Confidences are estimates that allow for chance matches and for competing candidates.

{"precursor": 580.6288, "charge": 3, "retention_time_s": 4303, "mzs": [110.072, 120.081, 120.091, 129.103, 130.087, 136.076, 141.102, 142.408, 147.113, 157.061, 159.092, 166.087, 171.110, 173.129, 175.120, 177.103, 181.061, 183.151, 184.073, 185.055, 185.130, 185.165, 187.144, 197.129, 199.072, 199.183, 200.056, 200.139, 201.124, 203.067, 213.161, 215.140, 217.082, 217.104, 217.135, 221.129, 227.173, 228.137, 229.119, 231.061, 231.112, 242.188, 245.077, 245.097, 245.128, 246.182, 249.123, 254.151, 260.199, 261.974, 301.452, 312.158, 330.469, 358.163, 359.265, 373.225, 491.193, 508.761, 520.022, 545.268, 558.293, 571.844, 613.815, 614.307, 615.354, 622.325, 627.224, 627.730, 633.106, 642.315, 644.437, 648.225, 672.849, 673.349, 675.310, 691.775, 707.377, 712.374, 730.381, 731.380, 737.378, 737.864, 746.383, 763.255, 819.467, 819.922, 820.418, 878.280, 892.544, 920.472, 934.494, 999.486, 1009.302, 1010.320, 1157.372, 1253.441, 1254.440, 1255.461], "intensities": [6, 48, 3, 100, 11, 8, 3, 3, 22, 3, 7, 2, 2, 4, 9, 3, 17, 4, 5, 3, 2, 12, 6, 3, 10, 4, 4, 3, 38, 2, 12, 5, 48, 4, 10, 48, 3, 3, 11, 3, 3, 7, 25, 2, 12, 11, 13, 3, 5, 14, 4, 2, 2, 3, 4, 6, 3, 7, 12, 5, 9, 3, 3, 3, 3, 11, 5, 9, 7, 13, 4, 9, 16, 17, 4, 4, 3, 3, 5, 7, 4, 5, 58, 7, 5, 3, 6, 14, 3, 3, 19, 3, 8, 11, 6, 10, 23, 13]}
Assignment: TFFTQVLNEAERER
Reliability: 0.99
Mods: none; Calculated mass: 1738.8638 Da; Share of listed intensity explained: 27%; Backbone bonds with an ion: 7 of 13; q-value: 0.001; Protein: Catalase (cat, Q9PT92); Position in protein: 445-458; Protein's organism: Danio rerio; Neutral mass: 1738.865 Da; Order not shown by the fragments: L7-E13
Fragment assignments:
- 746.383: y12++
- 221.129: a2+
- 120.081: immonium F
- 673.349: y11++ isotope
- 672.849: y11++
- 249.123: b2+
- 622.325: y10++
- 175.120: y1+
- 558.293: y9++
- 508.761: y8++
- 820.418: y13++ isotope
- 737.864: y12-NH3++
- 737.378: y12-H2O++
- 819.922: y13++
- 613.815: y10-NH3++
- 999.486: y8-NH3+
- 231.112: b2-H2O+

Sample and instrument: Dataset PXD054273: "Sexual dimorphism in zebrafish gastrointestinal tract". Organism: Danio rerio. Conditions of this sample: material: gastrointestinal tract. Cleavage enzyme: trypsin. Peptides were fragmented with HCD and the spectra were recorded on Q Exactive HF.